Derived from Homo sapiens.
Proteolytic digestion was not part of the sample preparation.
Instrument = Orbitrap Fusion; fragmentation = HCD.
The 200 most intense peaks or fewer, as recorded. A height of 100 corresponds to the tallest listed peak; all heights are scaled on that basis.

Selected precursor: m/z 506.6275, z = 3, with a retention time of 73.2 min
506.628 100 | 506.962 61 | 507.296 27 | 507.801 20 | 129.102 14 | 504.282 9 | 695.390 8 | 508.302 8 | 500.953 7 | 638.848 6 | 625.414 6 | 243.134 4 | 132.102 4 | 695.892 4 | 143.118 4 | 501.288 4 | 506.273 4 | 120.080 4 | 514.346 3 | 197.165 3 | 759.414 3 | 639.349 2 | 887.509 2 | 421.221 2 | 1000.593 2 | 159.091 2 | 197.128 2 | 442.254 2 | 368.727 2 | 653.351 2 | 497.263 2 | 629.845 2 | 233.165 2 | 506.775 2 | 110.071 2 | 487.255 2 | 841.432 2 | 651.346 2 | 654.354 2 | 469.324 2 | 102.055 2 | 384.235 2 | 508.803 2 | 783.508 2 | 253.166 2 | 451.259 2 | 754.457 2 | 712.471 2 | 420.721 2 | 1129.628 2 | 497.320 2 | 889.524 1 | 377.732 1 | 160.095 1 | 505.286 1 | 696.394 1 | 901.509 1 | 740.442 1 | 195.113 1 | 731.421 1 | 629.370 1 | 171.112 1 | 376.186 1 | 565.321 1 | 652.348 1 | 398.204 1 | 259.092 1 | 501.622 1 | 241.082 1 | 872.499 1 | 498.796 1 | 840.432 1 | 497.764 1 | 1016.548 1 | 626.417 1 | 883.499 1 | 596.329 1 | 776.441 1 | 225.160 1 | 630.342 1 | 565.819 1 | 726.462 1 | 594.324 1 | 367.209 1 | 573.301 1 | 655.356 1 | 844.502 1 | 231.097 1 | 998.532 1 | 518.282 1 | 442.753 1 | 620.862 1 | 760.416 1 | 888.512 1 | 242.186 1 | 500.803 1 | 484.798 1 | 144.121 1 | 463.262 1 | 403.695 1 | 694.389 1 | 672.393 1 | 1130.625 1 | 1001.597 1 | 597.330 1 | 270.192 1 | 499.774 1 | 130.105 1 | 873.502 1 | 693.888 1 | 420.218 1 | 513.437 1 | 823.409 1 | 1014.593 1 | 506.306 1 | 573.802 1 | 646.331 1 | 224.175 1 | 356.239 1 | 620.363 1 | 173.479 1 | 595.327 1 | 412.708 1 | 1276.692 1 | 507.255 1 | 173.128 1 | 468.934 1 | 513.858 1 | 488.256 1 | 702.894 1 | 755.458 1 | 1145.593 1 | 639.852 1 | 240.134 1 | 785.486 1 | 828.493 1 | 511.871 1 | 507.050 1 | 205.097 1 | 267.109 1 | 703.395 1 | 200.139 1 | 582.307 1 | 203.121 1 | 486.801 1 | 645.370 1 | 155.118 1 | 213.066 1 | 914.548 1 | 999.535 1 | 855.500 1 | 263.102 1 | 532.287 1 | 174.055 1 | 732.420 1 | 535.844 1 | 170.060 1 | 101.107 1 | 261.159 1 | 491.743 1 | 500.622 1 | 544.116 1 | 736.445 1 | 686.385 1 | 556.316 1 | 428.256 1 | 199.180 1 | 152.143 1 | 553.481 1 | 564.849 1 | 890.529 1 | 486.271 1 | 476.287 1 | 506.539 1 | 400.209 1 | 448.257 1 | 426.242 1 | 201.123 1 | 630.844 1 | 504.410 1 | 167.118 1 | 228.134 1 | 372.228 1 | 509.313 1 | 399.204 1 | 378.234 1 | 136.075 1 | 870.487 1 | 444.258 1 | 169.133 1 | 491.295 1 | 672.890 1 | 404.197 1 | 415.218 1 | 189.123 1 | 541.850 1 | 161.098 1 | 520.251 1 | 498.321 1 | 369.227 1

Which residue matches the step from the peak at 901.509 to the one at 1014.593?
The residue matching the gap of 113.084 is leucine or isoleucine (L/I), residue mass 113.084.

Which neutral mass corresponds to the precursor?
Applying (m/z − 1.00728) × 3 yields 1516.861 Da.

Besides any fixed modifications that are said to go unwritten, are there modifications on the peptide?
No reportable modification.

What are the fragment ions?
132.102 y1; 518.282 y4; 901.509 y7; 451.259 y7 2+; 1014.593 y8; 1129.628 y9; 1276.692 y10; 638.848 y10 2+; 695.390 y11 2+; 242.186 b2; 504.282 b4; 887.509 b7; 444.258 b7 2+; 1000.593 b8; 500.803 b8 2+; 564.849 b9 2+; 629.370 b10 2+; 693.888 b11 2+; 243.134 y2-H2O; 883.499 y7-H2O; 442.254 y7-H2O 2+; 498.796 y8-H2O 2+; 629.845 y10-H2O 2+; 686.385 y11-H2O 2+; 224.175 b2-H2O; 225.160 b2-NH3; 372.228 b3-NH3; 486.271 b4-H2O; 487.255 b4-NH3; 870.487 b7-NH3; 620.363 b10-H2O 2+; 620.862 b10-NH3 2+; 101.107 a1; 476.287 a4; 500.622 parent-H2O 3+; 500.953 parent-NH3 3+; 506.628 parent 3+; 376.186 internal LFD; 384.235 internal IRN; 497.320 internal IRNL; 532.287 internal FDIR; 102.055 imm(E); 120.080 imm(F); 442.753 y7-H2O 2+ M+1; 488.256 b4-NH3 M+1; 498.321 internal IRNL M+1; 501.288 parent-NH3 3+ M+1; 501.622 parent-NH3 3+ M+2; 505.286 b4 M+1; 506.962 parent 3+ M+1; 507.296 parent 3+ M+2; 630.342 y10-H2O 2+ M+1; 630.844 y10-H2O 2+ M+2; 639.349 y10 2+ M+1; 639.852 y10 2+ M+2; 694.389 b11 2+ M+1; 695.892 y11 2+ M+1; 696.394 y11 2+ M+2; 888.512 b7 M+1; 1001.597 b8 M+1; 1130.625 y9 M+1

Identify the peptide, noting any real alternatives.
KLFDIRNLKEEL
ID confidence: firm
Lower-ranked matches: none close

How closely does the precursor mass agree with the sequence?
Using the theoretical m/z of 506.6277, one obtains an error of -0.4 ppm.

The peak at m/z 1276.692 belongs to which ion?
It is y10 at m/z 1276.692: the last 10 residues (FDIRNLKEEL), charge 1+.

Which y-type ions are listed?
y1, y4, y7, y8, y9, y10 and y11.